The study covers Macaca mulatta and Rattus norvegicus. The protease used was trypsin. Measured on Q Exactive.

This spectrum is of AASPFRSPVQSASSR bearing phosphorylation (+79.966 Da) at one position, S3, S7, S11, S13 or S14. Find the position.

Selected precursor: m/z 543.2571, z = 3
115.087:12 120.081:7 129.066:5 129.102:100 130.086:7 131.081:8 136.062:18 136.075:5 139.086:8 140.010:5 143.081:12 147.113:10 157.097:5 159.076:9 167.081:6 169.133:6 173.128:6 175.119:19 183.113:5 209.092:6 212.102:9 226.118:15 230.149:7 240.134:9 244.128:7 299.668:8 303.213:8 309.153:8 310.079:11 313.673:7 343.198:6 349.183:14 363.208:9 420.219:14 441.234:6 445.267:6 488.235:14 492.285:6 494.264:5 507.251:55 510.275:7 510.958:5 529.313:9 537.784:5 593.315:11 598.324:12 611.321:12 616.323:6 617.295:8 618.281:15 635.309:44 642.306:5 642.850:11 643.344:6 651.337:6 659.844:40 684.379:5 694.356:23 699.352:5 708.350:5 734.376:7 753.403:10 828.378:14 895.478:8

When tested against b3 at 310.079, y11^2 at 611.321 and y12^2 at 659.844, the placement at S3 holds and the placement at S7 does not. y5 at 507.251, y6 at 635.309 and y12^2 at 659.844: consistent with S3, not with S11. Ion evidence (y5 at 507.251, y6 at 635.309 and y12^2 at 659.844) fits S3, not S13. S3 is the site: AAS[Phospho]PFRSPVQSASSR.

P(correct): 99%
Interpreted peaks: 175.119 (y1), 349.183 (y3), 420.219 (y4), 507.251 (y5), 635.309 (y6), 734.376 (y7), 537.784 (y10^2), 611.321 (y11^2), 659.844 (y12^2), 143.081 (b2), 310.079 (b3), 617.295 (y6-H2O), 618.281 (y6-NH3), 651.337 (y12-NH3^2), 694.356 (y13-H3PO4^2), 212.102 (b3-H3PO4), 309.153 (b4-H3PO4), 699.352 (b7-H3PO4), 895.478 (b9-H3PO4), 115.087 (a2), 131.081 (int SA-CO), 159.076 (int SA), 684.379 (int PFRSPV), 120.081 (imm F)